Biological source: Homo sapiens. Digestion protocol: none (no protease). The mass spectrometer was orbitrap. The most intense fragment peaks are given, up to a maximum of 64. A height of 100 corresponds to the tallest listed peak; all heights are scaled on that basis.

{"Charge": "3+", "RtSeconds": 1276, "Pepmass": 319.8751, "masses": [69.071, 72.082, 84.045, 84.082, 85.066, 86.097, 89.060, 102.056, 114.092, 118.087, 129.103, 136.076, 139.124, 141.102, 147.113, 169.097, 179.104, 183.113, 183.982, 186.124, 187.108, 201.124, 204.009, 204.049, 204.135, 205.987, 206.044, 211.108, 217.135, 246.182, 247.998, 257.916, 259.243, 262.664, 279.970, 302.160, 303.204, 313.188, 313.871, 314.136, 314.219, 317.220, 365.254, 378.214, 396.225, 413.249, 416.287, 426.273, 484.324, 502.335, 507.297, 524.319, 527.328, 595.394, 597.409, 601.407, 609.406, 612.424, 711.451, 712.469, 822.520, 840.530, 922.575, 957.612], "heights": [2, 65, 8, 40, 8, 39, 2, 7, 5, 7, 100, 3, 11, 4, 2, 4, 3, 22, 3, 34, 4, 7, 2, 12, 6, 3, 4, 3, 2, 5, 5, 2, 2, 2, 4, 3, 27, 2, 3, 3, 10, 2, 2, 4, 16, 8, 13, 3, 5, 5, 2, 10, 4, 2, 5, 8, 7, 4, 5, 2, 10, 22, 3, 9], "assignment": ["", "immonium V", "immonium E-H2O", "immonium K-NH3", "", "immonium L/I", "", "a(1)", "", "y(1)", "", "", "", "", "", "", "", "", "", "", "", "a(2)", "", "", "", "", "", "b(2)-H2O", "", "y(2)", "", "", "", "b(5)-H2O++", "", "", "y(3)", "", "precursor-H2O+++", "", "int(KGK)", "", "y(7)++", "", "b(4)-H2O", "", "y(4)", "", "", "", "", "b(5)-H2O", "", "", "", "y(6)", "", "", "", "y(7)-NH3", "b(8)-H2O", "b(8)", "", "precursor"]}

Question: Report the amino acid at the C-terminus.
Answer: V, that is, valine.

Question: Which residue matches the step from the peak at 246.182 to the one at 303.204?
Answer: The gap is 57.022, which matches glycine (G), residue mass 57.021.

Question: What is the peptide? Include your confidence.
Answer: EVKGKIGKV, very strong, 99%